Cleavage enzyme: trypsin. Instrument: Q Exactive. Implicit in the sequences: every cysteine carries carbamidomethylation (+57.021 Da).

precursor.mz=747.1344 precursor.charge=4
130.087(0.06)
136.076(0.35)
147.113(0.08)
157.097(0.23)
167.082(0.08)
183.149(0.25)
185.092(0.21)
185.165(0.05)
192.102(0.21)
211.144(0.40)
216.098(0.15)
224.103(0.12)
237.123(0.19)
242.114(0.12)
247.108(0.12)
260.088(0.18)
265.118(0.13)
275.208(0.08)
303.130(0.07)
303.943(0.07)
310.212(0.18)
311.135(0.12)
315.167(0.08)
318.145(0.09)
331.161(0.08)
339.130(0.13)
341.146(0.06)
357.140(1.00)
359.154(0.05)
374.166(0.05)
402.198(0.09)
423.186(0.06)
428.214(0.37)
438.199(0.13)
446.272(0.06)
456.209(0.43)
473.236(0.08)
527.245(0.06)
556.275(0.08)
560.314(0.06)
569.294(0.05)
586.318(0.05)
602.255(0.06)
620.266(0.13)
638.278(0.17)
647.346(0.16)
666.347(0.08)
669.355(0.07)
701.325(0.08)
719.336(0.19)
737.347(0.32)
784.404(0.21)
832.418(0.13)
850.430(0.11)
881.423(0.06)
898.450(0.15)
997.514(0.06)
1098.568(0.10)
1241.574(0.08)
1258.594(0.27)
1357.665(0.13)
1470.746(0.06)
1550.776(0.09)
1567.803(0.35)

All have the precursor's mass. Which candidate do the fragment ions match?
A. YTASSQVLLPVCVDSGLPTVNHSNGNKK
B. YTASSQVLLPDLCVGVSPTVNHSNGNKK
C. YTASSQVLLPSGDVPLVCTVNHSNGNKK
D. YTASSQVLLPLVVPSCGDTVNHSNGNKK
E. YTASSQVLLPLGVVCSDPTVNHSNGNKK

The answer is C, YTASSQVLLPSGDVPLVCTVNHSNGNKK.

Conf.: 0.99
Peak identities:
* 147.113 = y1
* 275.208 = y2
* 446.272 = y4
* 560.314 = y5
* 647.346 = y6
* 784.404 = y7
* 898.450 = y8
* 997.514 = y9
* 1098.568 = y10
* 1258.594 = y11
* 1357.665 = y12
* 1470.746 = y13
* 1567.803 = y14
* 265.118 = b2
* 423.186 = b4
* 638.278 = b6
* 737.347 = b7
* 850.430 = b8
* 130.087 = y1-NH3
* 881.423 = y8-NH3
* 1241.574 = y11-NH3
* 1550.776 = y14-NH3
* 247.108 = b2-H2O
* 318.145 = b3-H2O
* 620.266 = b6-H2O
* 719.336 = b7-H2O
* 832.418 = b8-H2O
* 237.123 = a2
* 157.097 = int PS-CO
* 167.082 = int PS-H2O
* 183.149 = int LP-CO
* 185.092 = int PS
* 211.144 = int LP
* 216.098 = int SQ
* 224.103 = int PSG-H2O
* 242.114 = int PSG
* 260.088 = int SGD
* 303.130 = int SSQ
* 310.212 = int VPL
* 315.167 = int SQV
* 357.140 = int PSGD
* 359.154 = int SGDV
* 374.166 = int ASSQ
* 402.198 = int SSQV
* 456.209 = int PSGDV
* 136.076 = imm Y